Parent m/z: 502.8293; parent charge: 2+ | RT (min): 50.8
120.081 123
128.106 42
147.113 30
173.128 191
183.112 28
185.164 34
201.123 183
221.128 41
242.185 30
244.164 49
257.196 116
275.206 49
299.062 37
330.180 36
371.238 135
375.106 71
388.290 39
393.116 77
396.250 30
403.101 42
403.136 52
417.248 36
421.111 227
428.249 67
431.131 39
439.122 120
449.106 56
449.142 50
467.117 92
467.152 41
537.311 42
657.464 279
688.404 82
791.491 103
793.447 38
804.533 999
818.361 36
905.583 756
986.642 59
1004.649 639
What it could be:
1) VTFGVILKK (confidence 0.99)
Chemical formula: C49H85N11O11
Matched intensity: 68%
Cleavages seen: 6 of 8
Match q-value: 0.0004
Observed mass: 1003.644 Da
Order not fixed by the main ion series: G4-I6
Annotation: 120.08 Imm-F | 147.11 y1 | 173.13 a2 | 183.11 b2-H2O | 201.12 b2 | 242.19 int LK | 257.20 y2-H2O | 275.21 y2 | 330.18 b3-H2O | 388.29 y3 | 417.25 int FGVI | 657.46 y6 | 804.53 y7 | 905.58 y8 | 1004.65 parent

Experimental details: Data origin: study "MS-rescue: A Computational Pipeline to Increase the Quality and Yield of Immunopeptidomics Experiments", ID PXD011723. The sample is from Homo sapiens. No protease was added before measurement. Data were collected on Orbitrap Fusion Lumos.